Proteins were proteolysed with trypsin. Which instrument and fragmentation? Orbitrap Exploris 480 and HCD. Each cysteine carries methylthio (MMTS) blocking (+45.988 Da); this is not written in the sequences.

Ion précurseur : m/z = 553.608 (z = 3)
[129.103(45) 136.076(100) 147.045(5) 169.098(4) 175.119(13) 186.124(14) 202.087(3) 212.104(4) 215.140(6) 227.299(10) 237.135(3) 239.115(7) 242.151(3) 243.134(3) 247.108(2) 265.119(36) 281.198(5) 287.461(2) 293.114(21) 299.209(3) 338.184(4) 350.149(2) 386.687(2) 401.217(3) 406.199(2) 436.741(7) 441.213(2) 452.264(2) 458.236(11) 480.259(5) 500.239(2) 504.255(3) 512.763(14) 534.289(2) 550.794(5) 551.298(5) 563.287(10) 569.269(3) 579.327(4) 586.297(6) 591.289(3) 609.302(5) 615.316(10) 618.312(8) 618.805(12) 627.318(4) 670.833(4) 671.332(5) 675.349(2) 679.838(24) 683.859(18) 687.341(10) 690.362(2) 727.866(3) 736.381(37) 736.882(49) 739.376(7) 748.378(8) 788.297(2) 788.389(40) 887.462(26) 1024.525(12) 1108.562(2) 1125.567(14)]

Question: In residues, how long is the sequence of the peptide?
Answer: It has 14 residues.

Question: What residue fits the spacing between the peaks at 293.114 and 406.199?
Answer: Between the peaks lies a gap of 113.085, matching leucine or isoleucine (L/I), for which the residue mass is 113.084.

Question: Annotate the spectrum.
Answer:
y1+ 175.119
y3+ 401.217
y4+ 458.236
y5+ 586.297
y6+ 687.341
y7+ 788.389
y8+ 887.462
y9+ 1024.525
y9++ 512.763
y10+ 1125.567
y10++ 563.287
y11++ 627.318
y12++ 683.859
y13++ 748.378
b2+ 293.114
b3+ 406.199
b6++ 386.687
y4-NH3+ 441.213
y5-NH3+ 569.269
y9-NH3++ 504.255
y11-H2O++ 618.312
y11-NH3++ 618.805
y12-NH3++ 675.349
y13-H2O++ 739.376
a2+ 265.119
int(EI-CO) 215.140
int(HV) 237.135
int(TH) 239.115
int(IQ) 242.151
int(EI) 243.134
int(THV) 338.184
int(IQTH) 480.259
imm Y 136.076

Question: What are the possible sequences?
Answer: YEIQTHVTTQGPER
Confidence in the match: secure, 99%

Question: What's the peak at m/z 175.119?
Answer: m/z 175.119 is y1+: the last residue (R), charge 1+.